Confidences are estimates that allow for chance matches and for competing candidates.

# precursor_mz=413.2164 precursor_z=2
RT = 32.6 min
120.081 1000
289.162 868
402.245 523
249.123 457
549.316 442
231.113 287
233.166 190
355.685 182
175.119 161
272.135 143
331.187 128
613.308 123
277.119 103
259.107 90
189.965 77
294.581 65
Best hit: EFFIGGR (98%)
Mods: none; Chemical formula: C39H56N10O10; Error: +0.2 ppm; Cleavages seen: 4 of 6; Termini: one end was not made by the enzyme; Residues whose order the peaks leave open: E1-F2
Peak assignments: y1 = 175.119, y3 = 289.162, y4 = 402.245, y5 = 549.316, b2 = 277.119, y3-NH3 = 272.135, b2-H2O = 259.107, a2 = 249.123, F immonium = 120.081

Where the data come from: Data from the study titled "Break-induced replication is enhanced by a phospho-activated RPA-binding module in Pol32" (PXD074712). Organisms in this study: Escherichia coli and Saccharomyces cerevisiae. Sample conditions: material: recombinant Trx-Pol32 RBM (aa 248-264) fusion protein expressed in E. coli; treatment: in vitro kinase reaction with TAP-tagged Cdc7. Digestion was done with trypsin. Recorded with HCD fragmentation (instrument: Orbitrap Exploris 480).